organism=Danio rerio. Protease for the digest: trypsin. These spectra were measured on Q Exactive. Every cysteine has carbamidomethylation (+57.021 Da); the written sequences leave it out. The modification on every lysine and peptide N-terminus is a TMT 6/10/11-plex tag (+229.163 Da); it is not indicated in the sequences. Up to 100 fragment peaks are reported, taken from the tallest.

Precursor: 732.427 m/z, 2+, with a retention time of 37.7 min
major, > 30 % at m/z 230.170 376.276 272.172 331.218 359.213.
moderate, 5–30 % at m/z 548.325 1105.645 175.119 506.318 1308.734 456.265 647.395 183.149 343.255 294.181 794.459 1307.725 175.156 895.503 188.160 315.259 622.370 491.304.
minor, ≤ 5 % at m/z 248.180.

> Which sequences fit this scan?
1. EPITFVGDK, high

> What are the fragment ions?
ion	m/z
whole tag	230.170
a1	331.218
b1	359.213
y1	376.276
b2	456.265
y2	491.304
y3	548.325
y4	647.395
y5	794.459
y6	895.503
y8	1105.645

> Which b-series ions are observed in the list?
b1 and b2.